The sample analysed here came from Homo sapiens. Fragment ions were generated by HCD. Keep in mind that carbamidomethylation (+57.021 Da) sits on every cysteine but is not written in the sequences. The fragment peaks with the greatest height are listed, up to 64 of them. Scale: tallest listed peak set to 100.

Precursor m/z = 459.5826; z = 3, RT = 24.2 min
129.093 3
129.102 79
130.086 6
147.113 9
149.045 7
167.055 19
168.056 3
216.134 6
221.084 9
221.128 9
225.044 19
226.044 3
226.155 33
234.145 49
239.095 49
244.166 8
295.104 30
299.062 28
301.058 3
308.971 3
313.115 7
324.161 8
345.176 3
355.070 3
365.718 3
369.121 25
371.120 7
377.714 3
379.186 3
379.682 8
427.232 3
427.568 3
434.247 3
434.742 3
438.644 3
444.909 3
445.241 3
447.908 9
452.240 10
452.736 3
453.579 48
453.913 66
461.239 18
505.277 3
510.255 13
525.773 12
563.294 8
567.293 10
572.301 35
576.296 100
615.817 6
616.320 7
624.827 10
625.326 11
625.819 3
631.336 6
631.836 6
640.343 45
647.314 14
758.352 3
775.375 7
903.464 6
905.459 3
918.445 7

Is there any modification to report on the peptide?
Modifications to report: none.

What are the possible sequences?
PKTFKQHFESK
Reliability: 0.99

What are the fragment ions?
576.296 (y9^2+); 129.102 (y1-18); 453.913 (parent-18^3+ 13C); 234.145 (y2); 453.579 (parent-18^3+); 640.343 (y10^2+); 572.301 (b9^2+); 226.155 (b2); 647.314 (y5); 510.255 (y4); 525.773 (y8^2+); 567.293 (y9-18^2+); 452.240 (y7^2+); 147.113 (y1); 563.294 (b9-18^2+); 324.161 (y5^2+); 616.320 (b10^2+ 13C); 775.375 (y6); 216.134 (y2-18); 130.086 (y1-17); 631.836 (y10-17^2+); 631.336 (y10-18^2+); 903.464 (y7); 615.817 (b10^2+); 427.568 (y10^3+ 13C); 345.176 (y3-18); 758.352 (y6-17); 365.718 (b6^2+); 379.186 (y6-18^2+); 434.247 (b7^2+); 505.277 (int. TFKQ); 427.232 (y10^3+)